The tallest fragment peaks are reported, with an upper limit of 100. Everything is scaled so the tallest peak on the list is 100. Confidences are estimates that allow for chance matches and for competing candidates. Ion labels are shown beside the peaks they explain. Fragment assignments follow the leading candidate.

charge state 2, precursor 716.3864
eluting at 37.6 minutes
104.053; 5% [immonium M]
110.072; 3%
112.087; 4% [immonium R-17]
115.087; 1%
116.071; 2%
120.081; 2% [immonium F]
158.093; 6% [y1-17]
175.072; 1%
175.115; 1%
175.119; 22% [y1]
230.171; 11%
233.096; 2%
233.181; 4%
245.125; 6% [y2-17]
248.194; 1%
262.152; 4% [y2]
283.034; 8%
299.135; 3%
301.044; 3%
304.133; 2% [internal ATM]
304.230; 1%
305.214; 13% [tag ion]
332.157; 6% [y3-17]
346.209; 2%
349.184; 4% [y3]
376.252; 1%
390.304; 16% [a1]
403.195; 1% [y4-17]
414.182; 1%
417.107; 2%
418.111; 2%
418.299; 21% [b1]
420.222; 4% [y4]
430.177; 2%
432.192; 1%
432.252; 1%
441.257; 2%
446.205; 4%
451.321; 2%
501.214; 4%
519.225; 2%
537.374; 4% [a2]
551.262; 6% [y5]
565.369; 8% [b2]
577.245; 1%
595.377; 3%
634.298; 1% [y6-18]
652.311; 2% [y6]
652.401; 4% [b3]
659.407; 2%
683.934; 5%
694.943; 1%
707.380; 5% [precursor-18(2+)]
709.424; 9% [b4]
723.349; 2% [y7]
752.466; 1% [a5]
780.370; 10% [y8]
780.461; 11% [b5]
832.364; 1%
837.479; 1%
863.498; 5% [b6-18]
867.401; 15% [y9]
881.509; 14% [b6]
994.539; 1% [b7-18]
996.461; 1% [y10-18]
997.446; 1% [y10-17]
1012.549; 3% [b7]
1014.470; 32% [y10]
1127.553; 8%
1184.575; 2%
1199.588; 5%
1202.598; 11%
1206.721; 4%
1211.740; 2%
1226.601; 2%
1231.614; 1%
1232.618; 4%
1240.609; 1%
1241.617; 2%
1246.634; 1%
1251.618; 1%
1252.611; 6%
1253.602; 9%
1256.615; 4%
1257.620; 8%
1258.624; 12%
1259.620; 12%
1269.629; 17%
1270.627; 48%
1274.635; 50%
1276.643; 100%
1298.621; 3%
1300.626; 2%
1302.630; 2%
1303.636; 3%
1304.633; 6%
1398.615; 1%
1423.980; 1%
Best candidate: [+304.2071]-LFSGATMASSR, confident, 99%
Modifications: a TMTpro tag on the N-terminus; Elemental formula: C55[13C]7H103N15[15N]2O19S; Calculated mass: 1430.7512 Da; Mass error: +4.9 ppm; Backbone bonds with an ion: 10 of 10; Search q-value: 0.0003; Protein's organism: Mus musculus

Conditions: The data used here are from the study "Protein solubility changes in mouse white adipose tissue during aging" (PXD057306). The sample originates from Mus musculus. Sample conditions: run type: fraction series; material: white adipose tissue; fraction: basic pH reverse phase fraction 40. The digest was prepared with trypsin. Measured on Q Exactive HF (HCD).